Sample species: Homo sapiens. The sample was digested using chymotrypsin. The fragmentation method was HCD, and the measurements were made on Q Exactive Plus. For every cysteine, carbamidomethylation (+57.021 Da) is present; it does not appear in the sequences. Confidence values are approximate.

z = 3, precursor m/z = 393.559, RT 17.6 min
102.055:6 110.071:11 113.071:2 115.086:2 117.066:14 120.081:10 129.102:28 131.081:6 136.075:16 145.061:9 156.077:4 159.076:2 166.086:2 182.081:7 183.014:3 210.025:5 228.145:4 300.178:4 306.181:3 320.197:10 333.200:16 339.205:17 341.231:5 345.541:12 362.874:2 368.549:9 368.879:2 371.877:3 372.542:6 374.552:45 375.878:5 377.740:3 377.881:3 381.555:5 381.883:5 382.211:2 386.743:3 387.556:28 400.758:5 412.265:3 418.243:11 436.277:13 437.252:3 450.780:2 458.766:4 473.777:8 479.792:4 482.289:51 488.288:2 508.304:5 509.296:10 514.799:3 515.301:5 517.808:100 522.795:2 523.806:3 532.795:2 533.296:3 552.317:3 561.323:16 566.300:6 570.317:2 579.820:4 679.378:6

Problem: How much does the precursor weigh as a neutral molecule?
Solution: Applying (m/z − 1.00728) × 3 yields 1177.655 Da.

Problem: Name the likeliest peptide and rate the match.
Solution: GSAKRIERVY [0.99]

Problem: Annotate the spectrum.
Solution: y1 at 182.081, y3 at 437.252, y5 at 679.378, y6²⁺ at 418.243, y7²⁺ at 482.289, y8²⁺ at 517.808, y8³⁺ at 345.541, y9²⁺ at 561.323, y9³⁺ at 374.552, b2 at 145.061, y7-NH3²⁺ at 473.777, y8-NH3²⁺ at 509.296, y9-H2O²⁺ at 552.317, a2 at 117.066, precursor-H2O³⁺ at 387.556, SA-CO internal at 131.081, SA internal at 159.076, immonium E at 102.055, immonium Y at 136.075